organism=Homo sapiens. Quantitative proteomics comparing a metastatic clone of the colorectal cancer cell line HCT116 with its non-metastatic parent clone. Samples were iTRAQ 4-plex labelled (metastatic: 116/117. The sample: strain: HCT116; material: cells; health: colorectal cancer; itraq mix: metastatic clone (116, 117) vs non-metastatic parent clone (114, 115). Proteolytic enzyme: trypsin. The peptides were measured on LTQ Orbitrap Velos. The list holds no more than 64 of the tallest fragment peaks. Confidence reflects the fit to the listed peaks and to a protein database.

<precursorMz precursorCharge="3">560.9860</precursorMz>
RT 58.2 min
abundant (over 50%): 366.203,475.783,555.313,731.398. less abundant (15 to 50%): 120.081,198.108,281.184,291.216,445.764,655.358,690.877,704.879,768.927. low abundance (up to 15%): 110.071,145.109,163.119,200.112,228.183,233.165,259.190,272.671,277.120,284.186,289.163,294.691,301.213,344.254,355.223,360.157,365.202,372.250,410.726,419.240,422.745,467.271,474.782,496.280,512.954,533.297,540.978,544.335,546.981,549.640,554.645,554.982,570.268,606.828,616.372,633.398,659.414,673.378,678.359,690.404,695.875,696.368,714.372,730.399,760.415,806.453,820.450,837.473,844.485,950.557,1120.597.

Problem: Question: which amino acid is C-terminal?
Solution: Lysine, i.e. K.

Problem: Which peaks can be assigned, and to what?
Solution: 291.22 -> y1, 281.18 -> y3++, 690.40 -> y4, 837.47 -> y5, 419.24 -> y5++, 950.56 -> y6, 475.78 -> y6++, 533.30 -> y7++, 606.83 -> y8++, 655.36 -> y9++, 690.88 -> y10++, 301.21 -> b1, 372.25 -> b2, 616.37 -> b4, 731.40 -> b5, 366.20 -> b5++, 844.49 -> b6, 422.75 -> b6++, 496.28 -> b7++, 1120.60 -> b8, 695.88 -> b10++, 544.34 -> y3-NH3, 272.67 -> y3-NH3++, 673.38 -> y4-NH3, 820.45 -> y5-NH3, 410.73 -> y5-NH3++, 467.27 -> y6-NH3++, 355.22 -> b2-NH3, 714.37 -> b5-NH3, 344.25 -> a2, 554.98 -> p-H2O+++, 555.31 -> p-NH3+++, 277.12 -> int(FE), 360.16 -> int(PFD), 120.08 -> imm(F), 145.11 -> whole tag

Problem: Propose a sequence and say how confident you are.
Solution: [iTRAQ4plex]-RAPFDLFENRK[iTRAQ4plex]
Reliability: 99%
Lower-ranked matches: none close

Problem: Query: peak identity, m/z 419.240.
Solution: The identity of the m/z 419.240 peak is y5++: the last 5 residues (FENRK), charge 2+.